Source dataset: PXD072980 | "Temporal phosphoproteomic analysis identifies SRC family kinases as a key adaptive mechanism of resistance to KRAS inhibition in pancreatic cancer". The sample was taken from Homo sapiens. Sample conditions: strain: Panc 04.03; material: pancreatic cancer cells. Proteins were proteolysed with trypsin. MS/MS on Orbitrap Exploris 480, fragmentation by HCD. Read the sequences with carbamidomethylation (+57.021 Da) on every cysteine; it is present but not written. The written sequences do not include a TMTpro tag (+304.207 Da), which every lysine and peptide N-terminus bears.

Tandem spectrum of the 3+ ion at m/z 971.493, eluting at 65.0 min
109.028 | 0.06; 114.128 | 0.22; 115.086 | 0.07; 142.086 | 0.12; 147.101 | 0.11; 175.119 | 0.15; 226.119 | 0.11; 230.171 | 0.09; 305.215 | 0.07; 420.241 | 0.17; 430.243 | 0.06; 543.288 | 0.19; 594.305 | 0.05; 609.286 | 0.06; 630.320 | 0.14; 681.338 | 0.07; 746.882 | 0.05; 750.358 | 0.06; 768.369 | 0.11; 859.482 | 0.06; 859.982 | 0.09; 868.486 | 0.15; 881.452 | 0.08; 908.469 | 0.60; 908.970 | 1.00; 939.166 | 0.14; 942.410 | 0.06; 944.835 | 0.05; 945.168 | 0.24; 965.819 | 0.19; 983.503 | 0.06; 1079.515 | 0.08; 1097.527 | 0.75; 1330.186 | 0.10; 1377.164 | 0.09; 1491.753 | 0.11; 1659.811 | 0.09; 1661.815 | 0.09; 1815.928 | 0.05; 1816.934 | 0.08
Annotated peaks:
  908.97 y13++ isotope
  1097.53 b8+
  908.47 y13++
  965.82 p-NH3+++
  543.29 y5+
  420.24 b1+
  175.12 y1+
  630.32 y6+
  768.37 b5+
  1491.75 y10+
  226.12 internal PQ
  1079.52 b8-H2O+
  881.45 b6+
  1816.93 y13+ isotope
  681.34 b4+
  305.22 tag ion
  750.36 b5-H2O+
  1815.93 y13+
  594.31 b3+
Suggested sequence: DSSSSLTDPQVSY[+79.9663]VKSPAAER (0.70); or DSSSSLTDPQVS[+79.9663]YVKSPAAER (0.20); or DSSSSLTDPQVSYVKS[+79.9663]PAAER (0.05)
Same sequence; the site is what is uncertain.
Source protein: FERM, ARHGEF and pleckstrin domain-containing protein 2 (FARP2, O94887)
Species: Homo sapiens